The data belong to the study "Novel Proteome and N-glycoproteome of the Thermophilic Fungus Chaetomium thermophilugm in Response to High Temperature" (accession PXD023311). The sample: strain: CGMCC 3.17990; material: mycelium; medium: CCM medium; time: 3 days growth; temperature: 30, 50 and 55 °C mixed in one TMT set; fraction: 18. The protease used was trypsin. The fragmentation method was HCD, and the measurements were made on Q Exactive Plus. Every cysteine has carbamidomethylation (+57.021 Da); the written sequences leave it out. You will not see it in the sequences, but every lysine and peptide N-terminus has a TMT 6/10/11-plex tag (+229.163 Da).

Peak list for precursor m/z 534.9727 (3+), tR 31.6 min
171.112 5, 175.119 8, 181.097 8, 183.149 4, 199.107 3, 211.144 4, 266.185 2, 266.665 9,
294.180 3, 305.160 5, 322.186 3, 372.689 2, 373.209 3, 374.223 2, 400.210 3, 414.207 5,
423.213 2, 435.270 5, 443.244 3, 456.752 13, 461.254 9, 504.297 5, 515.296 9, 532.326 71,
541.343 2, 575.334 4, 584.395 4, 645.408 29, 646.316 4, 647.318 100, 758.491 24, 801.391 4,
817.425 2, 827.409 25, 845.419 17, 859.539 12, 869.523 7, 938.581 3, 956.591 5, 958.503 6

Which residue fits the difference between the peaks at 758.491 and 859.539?
A difference of 101.048 is observed; it matches threonine (T), residue mass 101.048.

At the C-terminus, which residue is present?
Arginine, i.e. R.

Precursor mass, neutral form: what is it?
Neutral mass: 1601.896 Da; formula: (m/z − 1.00728) × 3.

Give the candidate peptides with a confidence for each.
GSSADPTLLPLFR
Certainty: 99%
Next best: nothing close

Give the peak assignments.
ion	m/z
int(PT-CO)	171.112
y1	175.119
int(PT-H2O)	181.097
int(LP-CO)	183.149
int(PT)	199.107
int(LP)	211.144
y4++	266.665
y2-NH3	305.160
y2	322.186
b2	374.223
y3	435.270
b3-H2O	443.244
b3	461.254
y4-NH3	515.296
y4	532.326
y5	645.408
b5	647.318
y6	758.491
a7	817.425
b7-H2O	827.409
b7	845.419
y7	859.539
y8-H2O	938.581
y8	956.591
b8	958.503